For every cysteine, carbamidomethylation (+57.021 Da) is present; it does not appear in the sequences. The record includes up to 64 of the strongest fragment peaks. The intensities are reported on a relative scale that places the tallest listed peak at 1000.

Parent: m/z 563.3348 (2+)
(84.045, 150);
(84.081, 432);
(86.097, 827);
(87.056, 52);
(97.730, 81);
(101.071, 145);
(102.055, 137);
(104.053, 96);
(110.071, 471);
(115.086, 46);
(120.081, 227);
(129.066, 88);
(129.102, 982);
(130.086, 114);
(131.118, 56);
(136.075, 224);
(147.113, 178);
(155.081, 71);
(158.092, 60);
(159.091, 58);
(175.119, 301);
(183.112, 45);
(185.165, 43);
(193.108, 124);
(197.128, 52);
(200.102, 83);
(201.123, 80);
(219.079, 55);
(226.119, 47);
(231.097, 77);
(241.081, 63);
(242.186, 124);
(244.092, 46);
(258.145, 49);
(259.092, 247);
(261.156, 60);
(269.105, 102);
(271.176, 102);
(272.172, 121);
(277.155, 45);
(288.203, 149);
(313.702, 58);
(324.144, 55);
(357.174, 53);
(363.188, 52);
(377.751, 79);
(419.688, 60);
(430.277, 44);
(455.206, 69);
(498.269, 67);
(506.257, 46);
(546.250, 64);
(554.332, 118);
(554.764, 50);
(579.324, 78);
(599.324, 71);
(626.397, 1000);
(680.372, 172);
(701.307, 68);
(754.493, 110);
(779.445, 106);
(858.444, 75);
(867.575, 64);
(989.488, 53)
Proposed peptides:
1) EELKPVALAR, probability 98%
Elemental formula: C50H88N14O15; Theoretical neutral mass: 1124.6554 Da; Precursor mass error: -0.3 ppm; Share of listed intensity explained: 41%; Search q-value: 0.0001; Measured neutral mass: 1124.655 Da
What each peak is: 175.12 [y1] | 430.28 [y4] | 626.40 [y6] | 313.70 [y6++] | 754.49 [y7] | 377.75 [y7++] | 867.58 [y8] | 259.09 [b2] | 158.09 [y1-NH3] | 241.08 [b2-H2O] | 102.06 [a1] | 231.10 [a2] | 554.33 [parent-H2O++] | 84.05 [imm(E-H2O)] | 84.08 [imm(K-NH3)] | 86.10 [imm(L/I)]

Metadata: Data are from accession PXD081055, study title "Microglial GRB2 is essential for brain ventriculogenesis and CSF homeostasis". organism=Mus musculus. Sample conditions: material: whole brain; genotype: wild type (Grb2 fl/fl control). The proteins had been digested by trypsin. Setup: Q Exactive Plus, HCD.